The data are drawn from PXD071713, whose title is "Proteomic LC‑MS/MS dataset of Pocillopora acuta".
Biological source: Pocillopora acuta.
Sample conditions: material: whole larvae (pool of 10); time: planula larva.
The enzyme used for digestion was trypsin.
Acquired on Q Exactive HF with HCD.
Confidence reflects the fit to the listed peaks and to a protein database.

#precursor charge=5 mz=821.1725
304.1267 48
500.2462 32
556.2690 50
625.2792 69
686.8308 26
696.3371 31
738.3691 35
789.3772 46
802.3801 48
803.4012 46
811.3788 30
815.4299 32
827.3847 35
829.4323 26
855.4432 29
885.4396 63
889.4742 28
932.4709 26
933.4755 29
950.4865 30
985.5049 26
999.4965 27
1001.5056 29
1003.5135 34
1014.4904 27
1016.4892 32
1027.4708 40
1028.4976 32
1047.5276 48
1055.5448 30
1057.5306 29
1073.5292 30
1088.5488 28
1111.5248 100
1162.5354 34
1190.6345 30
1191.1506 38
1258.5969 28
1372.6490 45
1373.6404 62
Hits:
1) SLGQNPTEAELQDM(ox)INEVDADGNGTIDFPEFLTM(ox)MAR (0.50)
2) SLGQNPTEAELQDM(ox)INEVDADGNGTIDFPEFLTMM(ox)AR (0.40)
Localization is not certain.
From protein: EF-hand domain-containing protein (PMEA_00016023, A0AAU9X3D0)
Observed mass: 4100.826 Da
Marked peaks (best match): 1111.5248 [y9]; 625.2792 [y5]; 885.4396 [y7]; 1373.6404 [y11]; 556.2690 [y9++]; 1047.5276 [y9-CH4SO]; 1027.4708 [b10]; 738.3691 [y6]; 827.3847 [b8]; 500.2462 [b5]; 1258.5969 [y10]; 1014.4904 [y8]